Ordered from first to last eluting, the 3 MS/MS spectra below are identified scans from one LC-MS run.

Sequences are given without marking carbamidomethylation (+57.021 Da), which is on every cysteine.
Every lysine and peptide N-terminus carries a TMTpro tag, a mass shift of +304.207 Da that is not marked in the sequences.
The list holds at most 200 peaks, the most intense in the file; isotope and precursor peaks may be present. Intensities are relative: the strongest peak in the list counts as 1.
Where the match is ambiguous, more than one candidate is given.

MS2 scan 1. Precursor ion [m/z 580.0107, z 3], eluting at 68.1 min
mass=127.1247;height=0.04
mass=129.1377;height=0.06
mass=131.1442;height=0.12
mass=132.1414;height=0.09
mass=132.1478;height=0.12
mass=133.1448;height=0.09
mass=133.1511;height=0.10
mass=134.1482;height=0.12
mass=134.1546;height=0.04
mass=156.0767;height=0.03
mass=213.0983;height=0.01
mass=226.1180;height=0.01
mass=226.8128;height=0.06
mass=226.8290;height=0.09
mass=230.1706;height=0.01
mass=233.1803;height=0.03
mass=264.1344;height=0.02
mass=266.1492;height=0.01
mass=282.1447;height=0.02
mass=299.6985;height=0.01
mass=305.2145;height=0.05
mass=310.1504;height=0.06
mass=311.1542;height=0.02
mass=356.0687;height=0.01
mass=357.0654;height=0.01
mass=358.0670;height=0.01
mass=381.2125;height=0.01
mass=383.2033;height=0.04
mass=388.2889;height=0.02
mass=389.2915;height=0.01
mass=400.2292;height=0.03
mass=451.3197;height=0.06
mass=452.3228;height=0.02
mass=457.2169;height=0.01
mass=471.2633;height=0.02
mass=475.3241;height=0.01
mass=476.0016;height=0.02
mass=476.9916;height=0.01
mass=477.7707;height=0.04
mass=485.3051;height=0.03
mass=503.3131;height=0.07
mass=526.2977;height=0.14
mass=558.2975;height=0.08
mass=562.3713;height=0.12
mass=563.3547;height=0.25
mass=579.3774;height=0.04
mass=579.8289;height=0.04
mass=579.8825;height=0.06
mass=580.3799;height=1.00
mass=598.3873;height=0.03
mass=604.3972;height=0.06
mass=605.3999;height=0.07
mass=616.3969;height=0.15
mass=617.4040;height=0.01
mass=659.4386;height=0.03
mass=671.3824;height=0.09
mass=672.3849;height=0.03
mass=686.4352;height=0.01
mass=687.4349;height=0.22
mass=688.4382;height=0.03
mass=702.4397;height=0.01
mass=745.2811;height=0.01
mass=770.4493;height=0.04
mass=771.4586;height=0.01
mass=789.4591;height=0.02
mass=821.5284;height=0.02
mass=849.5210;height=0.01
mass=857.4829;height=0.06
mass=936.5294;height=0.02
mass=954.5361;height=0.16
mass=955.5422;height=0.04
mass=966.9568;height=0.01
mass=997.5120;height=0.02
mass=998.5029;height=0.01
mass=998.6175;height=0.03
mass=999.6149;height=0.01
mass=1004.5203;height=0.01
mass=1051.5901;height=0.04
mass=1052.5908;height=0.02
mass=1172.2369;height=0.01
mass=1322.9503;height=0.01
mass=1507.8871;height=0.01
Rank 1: PTLAPPSVLSAPQR
Confidence: secure
Peak annotations: tag reporter = 127.12, tag reporter = 129.14, tag reporter = 131.14, tag reporter = 132.14, tag reporter = 132.15, tag reporter = 133.14, tag reporter = 133.15, tag reporter = 134.15, tag reporter = 134.15, internal PQ = 226.12, internal PPS-H2O = 264.13, internal APP = 266.15, internal PPS = 282.14, intact tag = 305.21, internal PPSV = 381.21, y3-NH3 = 383.20, y3 = 400.23, y4 = 471.26, y9++ = 477.77, b2-H2O = 485.31, b2 = 503.31, y10++ = 526.30, y5 = 558.30, b3-H2O = 598.39, b3 = 616.40, b3 isotope = 617.40, a4 = 659.44, y6 = 671.38, y6 isotope = 672.38, b4 = 687.43, b4 isotope = 688.44, y7 = 770.45, y7 isotope = 771.46, y8 = 857.48, y9-H2O = 936.53, y9 = 954.54, y9 isotope = 955.54, y10 = 1051.59, y10 isotope = 1052.59

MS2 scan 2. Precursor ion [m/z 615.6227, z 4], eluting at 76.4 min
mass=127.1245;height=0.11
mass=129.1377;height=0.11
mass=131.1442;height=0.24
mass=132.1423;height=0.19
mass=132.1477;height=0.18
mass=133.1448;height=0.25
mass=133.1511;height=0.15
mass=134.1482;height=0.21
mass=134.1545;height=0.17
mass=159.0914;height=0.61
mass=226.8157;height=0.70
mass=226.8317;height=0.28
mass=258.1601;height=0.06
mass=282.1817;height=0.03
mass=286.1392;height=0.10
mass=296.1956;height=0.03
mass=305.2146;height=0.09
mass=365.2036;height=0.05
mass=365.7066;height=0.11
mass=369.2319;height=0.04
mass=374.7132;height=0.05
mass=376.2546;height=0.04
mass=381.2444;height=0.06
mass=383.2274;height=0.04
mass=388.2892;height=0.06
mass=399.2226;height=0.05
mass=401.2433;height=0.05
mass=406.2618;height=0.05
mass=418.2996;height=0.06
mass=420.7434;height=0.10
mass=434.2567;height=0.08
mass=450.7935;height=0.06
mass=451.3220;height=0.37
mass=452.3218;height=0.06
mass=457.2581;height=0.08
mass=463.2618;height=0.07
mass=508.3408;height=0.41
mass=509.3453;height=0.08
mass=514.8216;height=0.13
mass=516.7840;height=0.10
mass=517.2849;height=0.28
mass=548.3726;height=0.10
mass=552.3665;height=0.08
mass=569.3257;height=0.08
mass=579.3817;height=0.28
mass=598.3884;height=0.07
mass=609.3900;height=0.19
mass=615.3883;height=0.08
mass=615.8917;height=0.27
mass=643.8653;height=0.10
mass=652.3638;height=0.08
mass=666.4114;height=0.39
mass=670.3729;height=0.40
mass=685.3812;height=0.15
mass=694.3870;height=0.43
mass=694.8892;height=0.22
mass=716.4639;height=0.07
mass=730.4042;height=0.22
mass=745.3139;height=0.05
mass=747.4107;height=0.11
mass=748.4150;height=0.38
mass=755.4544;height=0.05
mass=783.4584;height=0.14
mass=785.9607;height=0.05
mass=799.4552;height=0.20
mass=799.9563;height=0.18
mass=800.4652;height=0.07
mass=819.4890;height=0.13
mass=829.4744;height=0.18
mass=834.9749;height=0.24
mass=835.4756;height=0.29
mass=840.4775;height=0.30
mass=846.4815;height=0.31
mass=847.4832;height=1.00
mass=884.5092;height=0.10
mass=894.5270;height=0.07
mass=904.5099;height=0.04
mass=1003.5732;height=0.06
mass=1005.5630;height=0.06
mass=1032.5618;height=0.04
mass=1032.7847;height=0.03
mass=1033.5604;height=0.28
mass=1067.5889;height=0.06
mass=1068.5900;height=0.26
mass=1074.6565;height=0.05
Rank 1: YKQEQ[Deamidated]TPLAVIAGK
Confidence: probable
Peak annotations: tag reporter = 127.12, tag reporter = 129.14, tag reporter = 131.14, tag reporter = 132.14, tag reporter = 132.15, tag reporter = 133.14, tag reporter = 133.15, tag reporter = 134.15, tag reporter = 134.15, internal PLA = 282.18, intact tag = 305.21, internal TPLA = 383.23, b2++ = 450.79, y1 = 451.32, y1 isotope = 452.32, y2 = 508.34, y2 isotope = 509.35, b3++ = 514.82, y3 = 579.38, b5++ = 643.87, b6-H2O++ = 685.38, b6++ = 694.39, b6++ isotope = 694.89, b8++ = 799.46, b8++ isotope = 799.96, b8++ 2nd isotope = 800.47, b9++ = 834.97, b9++ isotope = 835.48, b10++ = 884.51

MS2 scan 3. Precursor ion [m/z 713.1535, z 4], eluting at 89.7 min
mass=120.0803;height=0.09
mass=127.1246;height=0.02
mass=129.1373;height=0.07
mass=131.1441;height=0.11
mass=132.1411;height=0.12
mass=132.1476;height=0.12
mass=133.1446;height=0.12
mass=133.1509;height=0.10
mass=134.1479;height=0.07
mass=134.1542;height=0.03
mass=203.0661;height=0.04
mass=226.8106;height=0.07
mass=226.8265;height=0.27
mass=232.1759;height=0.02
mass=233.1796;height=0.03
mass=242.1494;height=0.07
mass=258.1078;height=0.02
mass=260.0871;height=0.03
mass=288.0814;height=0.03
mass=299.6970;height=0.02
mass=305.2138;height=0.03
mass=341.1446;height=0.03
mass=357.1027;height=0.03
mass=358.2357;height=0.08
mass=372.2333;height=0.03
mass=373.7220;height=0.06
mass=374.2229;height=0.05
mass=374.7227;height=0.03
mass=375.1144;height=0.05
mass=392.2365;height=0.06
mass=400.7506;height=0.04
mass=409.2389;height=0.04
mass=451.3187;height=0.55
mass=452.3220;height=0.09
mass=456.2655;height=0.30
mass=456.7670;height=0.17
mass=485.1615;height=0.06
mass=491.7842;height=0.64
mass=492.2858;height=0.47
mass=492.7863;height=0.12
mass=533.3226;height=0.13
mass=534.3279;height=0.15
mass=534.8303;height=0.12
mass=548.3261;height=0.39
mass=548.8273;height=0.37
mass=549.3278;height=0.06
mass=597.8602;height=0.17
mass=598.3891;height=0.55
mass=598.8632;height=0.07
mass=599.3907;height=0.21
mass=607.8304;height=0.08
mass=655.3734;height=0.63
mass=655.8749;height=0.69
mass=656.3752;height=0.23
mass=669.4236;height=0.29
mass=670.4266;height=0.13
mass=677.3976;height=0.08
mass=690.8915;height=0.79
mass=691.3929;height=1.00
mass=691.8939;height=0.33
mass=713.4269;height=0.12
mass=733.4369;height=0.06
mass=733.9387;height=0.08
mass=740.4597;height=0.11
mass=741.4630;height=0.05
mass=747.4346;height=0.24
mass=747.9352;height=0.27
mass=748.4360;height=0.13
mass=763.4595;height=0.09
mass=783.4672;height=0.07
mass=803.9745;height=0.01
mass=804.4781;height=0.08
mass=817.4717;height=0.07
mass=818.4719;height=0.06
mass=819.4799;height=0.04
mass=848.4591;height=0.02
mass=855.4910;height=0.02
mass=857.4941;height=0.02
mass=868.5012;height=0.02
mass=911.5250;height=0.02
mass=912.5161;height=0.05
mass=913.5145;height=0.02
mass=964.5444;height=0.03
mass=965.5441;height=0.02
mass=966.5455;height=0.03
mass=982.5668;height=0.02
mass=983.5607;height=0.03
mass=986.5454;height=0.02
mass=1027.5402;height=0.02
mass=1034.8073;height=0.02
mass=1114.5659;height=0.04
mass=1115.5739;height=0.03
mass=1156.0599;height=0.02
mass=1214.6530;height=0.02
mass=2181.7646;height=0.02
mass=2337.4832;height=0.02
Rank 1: LDLHQAIVDAIIQSDGDAAFK as its M+1 isotope
Confidence: probable
Peak annotations: immonium F = 120.08, tag reporter = 127.12, tag reporter = 129.14, tag reporter = 131.14, tag reporter = 132.14, tag reporter = 132.15, tag reporter = 133.14, tag reporter = 133.15, tag reporter = 134.15, tag reporter = 134.15, internal SD = 203.07, internal IQ = 242.15, internal DAA = 258.11, internal SDG = 260.09, internal DGD = 288.08, y2++ = 299.70, intact tag = 305.21, internal SDGD = 375.11, b4++ = 392.24, y1 = 451.32, y1 isotope = 452.32, b5++ = 456.27, b5++ isotope = 456.77, b6++ = 491.78, b6++ isotope = 492.29, b6++ 2nd isotope = 492.79, b2 = 533.32, b2 isotope = 534.33, b7++ = 548.33, b7++ isotope = 548.83, b7++ 2nd isotope = 549.33, b8++ = 597.86, y2 = 598.39, y2 isotope = 599.39, b9++ = 655.37, b9++ isotope = 655.87, b9++ 2nd isotope = 656.38, y3 = 669.42, y3 isotope = 670.43, b10++ = 690.89, b10++ isotope = 691.39, b10++ 2nd isotope = 691.89, y4 = 740.46, y4 isotope = 741.46, b11++ = 747.43, b11++ isotope = 747.94, b11++ 2nd isotope = 748.44, b4 = 783.47, b12++ = 803.97, b12++ isotope = 804.48, y5 = 855.49, b5 = 911.53, y6 = 912.52, y6 isotope = 913.51, b6-H2O = 964.54, b6-H2O isotope = 965.54, b6 = 982.57, y7 = 1027.54, y8 = 1114.57, y8 isotope = 1115.57

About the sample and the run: The protein sample was treated with trypsin for digestion. The instrument was Orbitrap Fusion Lumos.